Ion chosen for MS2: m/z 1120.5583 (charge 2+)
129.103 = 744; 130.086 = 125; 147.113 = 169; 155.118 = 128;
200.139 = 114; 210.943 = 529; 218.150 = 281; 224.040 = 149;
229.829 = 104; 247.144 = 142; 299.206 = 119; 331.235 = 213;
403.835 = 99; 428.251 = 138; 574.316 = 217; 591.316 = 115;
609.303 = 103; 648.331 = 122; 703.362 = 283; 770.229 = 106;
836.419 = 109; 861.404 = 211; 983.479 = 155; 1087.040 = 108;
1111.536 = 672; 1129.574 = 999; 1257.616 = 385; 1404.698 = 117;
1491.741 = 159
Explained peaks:
129.103 → y1-H2O
130.086 → y1-NH3
147.113 → y1
200.139 → y2-H2O
218.150 → y2
299.206 → b3
331.235 → y3
428.251 → b4
574.316 → y5
591.316 → b5
648.331 → b6
703.362 → y6
836.419 → b8
983.479 → b9
1111.536 → b11
1129.574 → y10
1257.616 → y12
1404.698 → y13
1491.741 → y14
First choice: KVAEYGTSFGAPTEVENELAK
Conf.: almost certain, 99%
Molecular formula: C99H154N24O35
Calculated monoisotopic mass: 2239.1008 Da
Error: +0.5 ppm
Share of listed intensity explained: 76%
From protein: Glutamate-1-semialdehyde 2,1-aminomutase (hemL, P30949)
Organism: Bacillus subtilis
Precursor neutral mass: 2239.102 Da

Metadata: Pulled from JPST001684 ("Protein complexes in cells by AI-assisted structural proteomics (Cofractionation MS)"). The biological source of the sample is Bacillus subtilis subsp. subtilis str. 168. Digestion of the proteins employed trypsin. Instrument of acquisition: Q Exactive.